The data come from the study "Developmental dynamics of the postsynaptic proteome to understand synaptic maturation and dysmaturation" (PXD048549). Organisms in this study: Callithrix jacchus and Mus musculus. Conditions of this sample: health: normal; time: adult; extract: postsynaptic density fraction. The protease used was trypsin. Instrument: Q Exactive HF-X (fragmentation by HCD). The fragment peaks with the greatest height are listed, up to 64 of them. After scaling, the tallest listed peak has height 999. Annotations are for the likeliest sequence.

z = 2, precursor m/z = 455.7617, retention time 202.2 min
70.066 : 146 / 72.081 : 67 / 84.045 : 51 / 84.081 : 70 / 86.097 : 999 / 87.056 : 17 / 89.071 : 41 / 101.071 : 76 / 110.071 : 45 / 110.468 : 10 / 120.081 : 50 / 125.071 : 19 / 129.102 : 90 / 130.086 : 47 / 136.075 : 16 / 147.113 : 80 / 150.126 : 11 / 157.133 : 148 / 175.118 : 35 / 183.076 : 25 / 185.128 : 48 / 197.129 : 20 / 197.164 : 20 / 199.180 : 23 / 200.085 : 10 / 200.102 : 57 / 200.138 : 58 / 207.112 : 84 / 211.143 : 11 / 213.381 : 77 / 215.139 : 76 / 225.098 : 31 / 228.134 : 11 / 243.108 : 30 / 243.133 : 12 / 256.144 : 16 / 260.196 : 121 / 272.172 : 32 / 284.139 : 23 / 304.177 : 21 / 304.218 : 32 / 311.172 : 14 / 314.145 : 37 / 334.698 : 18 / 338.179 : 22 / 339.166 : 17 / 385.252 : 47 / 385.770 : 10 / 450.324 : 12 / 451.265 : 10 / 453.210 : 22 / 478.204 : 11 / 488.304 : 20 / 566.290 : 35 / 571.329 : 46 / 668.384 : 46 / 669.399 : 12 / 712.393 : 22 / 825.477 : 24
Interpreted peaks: 175.118: y1; 272.172: y2; 385.252: y3; 571.329: y4; 668.384: y5; 334.698: y5(2+); 243.133: b2; 215.139: a2; 211.143: LP internal; 256.144: PW-CO internal; 284.139: PW internal; 70.066: imm(P); 84.045: imm(E-H2O); 86.097: imm(L/I)
Matches:
1) ELPWLPR, 95%
Modified residues: none; Elemental formula: C44H67N11O10; Calculated mass: 909.5072 Da; Backbone bonds with an ion: 5 of 6; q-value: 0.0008; Measured neutral mass: 909.509 Da; Residues the ladder does not order: E1-L2